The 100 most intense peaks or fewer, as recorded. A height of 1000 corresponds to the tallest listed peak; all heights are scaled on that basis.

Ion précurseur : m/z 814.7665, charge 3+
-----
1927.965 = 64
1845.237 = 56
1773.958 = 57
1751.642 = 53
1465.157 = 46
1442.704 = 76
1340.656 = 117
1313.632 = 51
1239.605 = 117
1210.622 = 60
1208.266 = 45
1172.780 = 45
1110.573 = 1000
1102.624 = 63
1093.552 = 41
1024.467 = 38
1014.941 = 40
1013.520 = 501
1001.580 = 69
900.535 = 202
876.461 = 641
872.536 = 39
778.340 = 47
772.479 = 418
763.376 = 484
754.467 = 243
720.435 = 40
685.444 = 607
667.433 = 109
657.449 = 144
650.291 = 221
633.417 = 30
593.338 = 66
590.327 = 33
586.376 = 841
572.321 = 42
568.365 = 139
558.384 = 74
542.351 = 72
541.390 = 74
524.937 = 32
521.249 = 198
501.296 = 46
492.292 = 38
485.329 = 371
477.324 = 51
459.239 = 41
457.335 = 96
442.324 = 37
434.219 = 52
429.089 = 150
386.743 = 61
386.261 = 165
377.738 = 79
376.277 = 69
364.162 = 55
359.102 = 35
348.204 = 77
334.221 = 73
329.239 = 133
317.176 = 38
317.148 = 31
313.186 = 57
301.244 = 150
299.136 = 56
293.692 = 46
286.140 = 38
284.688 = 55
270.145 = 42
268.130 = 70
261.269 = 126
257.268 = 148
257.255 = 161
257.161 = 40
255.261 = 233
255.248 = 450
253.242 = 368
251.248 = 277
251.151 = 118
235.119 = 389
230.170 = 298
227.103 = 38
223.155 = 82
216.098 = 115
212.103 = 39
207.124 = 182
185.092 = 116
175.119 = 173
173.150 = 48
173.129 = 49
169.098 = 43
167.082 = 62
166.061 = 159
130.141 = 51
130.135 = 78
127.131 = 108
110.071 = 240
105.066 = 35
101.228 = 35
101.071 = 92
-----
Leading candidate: (+229.16)-VGVTVSQTTTEPHLLESC(+57.02)VR
Assignment confidence: very strong
Alternative assignments: none
Modifications: a TMT 6/10/11-plex tag on the N-terminus and carbamidomethylation on C18
Calculated monoisotopic mass: 2441.2787 Da
Mass error: -0.4 ppm
Precursor neutral mass: 2441.278 Da
Order not fixed by the main ion series: C18-V19
Assigned peaks: 101.07 [immonium Q]; 110.07 [immonium H]; 127.13 [tag reporter]; 130.14 [tag reporter]; 130.14 [tag reporter]; 175.12 [y1]; 207.12 [int PH-28]; 216.10 [int SQ]; 223.16 [int HL-28]; 227.10 [int EP]; 230.17 [whole tag]; 235.12 [int PH]; 251.15 [int HL]; 257.16 [y2-17]; 299.14 [int SQT-18]; 301.24 [a1]; 317.15 [int SQT]; 329.24 [b1]; 348.20 [int PHL]; 364.16 [int EPH]; 386.26 [b2]; 434.22 [y3]; 457.34 [a3]; 485.33 [b3]; 521.25 [y4]; 558.38 [a4]; 568.37 [b4-18]; 586.38 [b4]; 590.33 [int PHLLE]; 650.29 [y5]; 657.45 [a5]; 667.43 [b5-18]; 685.44 [b5]; 754.47 [b6-18]; 763.38 [y6]; 772.48 [b6]; 872.54 [a7]; 876.46 [y7]; 900.54 [b7]; 1001.58 [b8]; 1013.52 [y8]; 1093.55 [y9-17]; 1102.62 [b9]; 1110.57 [y9]; 1239.61 [y10]; 1340.66 [y11]

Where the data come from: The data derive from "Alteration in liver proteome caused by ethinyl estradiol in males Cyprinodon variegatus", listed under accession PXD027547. The specimen is from Cyprinodon variegatus. Enzyme: trypsin. Note that the instrument was LTQ Orbitrap Elite.